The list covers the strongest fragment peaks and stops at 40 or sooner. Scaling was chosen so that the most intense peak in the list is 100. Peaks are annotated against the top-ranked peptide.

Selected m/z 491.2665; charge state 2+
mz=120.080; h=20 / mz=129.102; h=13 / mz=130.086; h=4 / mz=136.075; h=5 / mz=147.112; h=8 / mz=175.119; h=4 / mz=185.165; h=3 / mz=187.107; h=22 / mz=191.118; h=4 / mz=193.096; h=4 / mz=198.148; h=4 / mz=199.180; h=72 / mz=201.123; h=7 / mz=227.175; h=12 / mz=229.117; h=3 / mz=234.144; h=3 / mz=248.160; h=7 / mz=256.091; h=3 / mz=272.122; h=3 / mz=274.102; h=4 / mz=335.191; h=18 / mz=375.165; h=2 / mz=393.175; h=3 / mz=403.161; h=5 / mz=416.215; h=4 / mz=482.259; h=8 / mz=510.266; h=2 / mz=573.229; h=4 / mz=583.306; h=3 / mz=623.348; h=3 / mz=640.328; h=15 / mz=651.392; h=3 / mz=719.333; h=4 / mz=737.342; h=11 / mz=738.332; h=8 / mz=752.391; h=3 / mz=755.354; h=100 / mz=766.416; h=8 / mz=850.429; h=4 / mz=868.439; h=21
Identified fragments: y1 +K = 147.112; y2 +T = 248.160; y3 +S = 335.191; y4 +F = 482.259; y5 +T = 583.306; y6 +G = 640.328; y7 +N[Deamidated] = 755.354; y8 +L = 868.439; b2 +LL = 227.175; y1-H2O = 129.102; y1-NH3 = 130.086; y7-H2O = 737.342; y7-NH3 = 738.332; y8-H2O = 850.429; a2 = 199.180; internal-LN[Deamidated]-CO = 201.123; internal-LN[Deamidated] = 229.117; internal-N[Deamidated]GT-H2O = 256.091; internal-N[Deamidated]GT = 274.102; internal-GTFS = 393.175; immonium F = 120.080
Possible peptides:
1. LLN[Deamidated]GTFSTK (confident)
Formula: C44H72N10O15 | Monoisotopic mass: 980.5179 Da | Explained intensity: 79% | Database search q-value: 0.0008 | From protein: Flagellin D (flaD, P0C6C6) | Protein positions: 137-145

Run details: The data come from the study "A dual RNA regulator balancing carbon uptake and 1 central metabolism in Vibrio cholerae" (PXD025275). Sample organism: Vibrio cholerae O1 biovar El Tor str. N16961. Sample details: material: cell lysate immunoprecipitate; genotype: wild type with SPA-tagged vcdP over-expression plasmid; treatment: anti-FLAG pull-down; medium: LB; time: mid-log phase. Enzyme used for proteolysis: trypsin. Mass spectrometer: Q Exactive Plus. Fragmentation method: HCD.